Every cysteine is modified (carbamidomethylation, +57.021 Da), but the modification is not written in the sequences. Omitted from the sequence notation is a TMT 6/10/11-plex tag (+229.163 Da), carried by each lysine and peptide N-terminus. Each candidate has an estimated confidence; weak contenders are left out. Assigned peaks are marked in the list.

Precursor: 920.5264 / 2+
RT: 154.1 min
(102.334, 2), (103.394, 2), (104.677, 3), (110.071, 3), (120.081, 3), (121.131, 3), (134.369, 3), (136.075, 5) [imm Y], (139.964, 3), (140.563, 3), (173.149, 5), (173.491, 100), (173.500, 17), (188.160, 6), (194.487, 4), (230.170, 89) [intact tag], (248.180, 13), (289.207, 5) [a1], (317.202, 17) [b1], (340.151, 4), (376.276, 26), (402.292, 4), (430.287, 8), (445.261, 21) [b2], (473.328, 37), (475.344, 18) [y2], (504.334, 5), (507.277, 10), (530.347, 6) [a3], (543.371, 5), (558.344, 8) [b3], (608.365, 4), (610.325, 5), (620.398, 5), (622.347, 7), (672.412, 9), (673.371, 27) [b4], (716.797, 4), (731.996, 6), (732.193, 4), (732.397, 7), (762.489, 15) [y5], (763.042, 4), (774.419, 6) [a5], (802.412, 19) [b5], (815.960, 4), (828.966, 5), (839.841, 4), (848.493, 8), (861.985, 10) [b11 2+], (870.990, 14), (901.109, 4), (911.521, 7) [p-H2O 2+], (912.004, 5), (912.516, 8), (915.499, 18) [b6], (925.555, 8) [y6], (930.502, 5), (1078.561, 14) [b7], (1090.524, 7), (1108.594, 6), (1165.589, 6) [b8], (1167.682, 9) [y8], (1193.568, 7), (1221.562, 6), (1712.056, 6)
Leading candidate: SQIDELYSTVKV
How sure: very strong, 99%
Formula: C77[13C]8H140N16[15N]2O26
Calculated monoisotopic mass: 1839.0395 Da
Precursor error: -0.7 ppm
Share of listed intensity explained: 43%
Species: Sus scrofa
Precursor neutral mass: 1839.038 Da
Residues the ladder does not order: T9-V10

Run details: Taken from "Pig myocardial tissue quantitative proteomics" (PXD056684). The sample under study is from Sus scrofa domesticus. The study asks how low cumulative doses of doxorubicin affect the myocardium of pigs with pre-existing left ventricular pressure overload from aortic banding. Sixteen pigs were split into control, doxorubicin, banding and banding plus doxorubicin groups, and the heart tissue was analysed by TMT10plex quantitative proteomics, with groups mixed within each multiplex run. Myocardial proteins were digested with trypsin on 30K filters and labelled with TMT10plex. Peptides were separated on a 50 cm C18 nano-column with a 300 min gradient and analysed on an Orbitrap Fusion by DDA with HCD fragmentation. Recorded for this sample: strain: Large White; material: myocardial tissue. The protease used was trypsin. Instrument: Orbitrap Fusion (fragmentation by HCD).